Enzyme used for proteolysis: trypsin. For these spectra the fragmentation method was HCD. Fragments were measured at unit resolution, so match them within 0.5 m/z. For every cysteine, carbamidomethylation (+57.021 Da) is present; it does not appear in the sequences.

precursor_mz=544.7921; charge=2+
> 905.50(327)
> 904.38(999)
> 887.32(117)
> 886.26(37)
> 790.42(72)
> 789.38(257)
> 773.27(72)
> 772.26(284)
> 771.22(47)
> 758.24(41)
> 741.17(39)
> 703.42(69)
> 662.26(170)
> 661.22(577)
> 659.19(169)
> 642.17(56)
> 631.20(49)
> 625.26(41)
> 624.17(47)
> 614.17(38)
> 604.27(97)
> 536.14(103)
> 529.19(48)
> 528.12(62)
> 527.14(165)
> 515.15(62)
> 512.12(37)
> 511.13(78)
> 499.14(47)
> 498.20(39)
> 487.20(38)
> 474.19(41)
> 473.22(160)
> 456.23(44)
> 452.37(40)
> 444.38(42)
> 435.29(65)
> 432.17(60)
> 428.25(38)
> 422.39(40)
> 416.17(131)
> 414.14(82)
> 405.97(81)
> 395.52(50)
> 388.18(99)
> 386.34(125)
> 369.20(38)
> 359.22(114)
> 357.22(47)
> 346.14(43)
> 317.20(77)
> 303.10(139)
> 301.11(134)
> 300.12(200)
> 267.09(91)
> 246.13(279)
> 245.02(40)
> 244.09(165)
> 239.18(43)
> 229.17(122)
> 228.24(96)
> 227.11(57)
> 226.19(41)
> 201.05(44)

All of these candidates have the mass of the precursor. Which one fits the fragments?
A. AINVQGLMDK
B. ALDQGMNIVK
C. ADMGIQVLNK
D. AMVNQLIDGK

B, that is, ALDQGMNIVK. Compare the matched b and y ions: 5 for A, 12 for B, 4 for C and 3 for D.

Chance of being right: 99%
Labelled peaks: y2-NH3 at 229.17, y2 at 246.13, b3 at 300.12, y5++ at 303.10, y3 at 359.22, b4 at 428.25, y4-NH3 at 456.23, y4 at 473.22, y4 iso1 at 474.19, y5 at 604.27, y6 at 661.22, y6 iso1 at 662.26, y7-NH3 at 772.26, y7-NH3 iso1 at 773.27, y7 at 789.38, y7 iso1 at 790.42, y8-NH3 at 887.32, y8 at 904.38, y8 iso1 at 905.50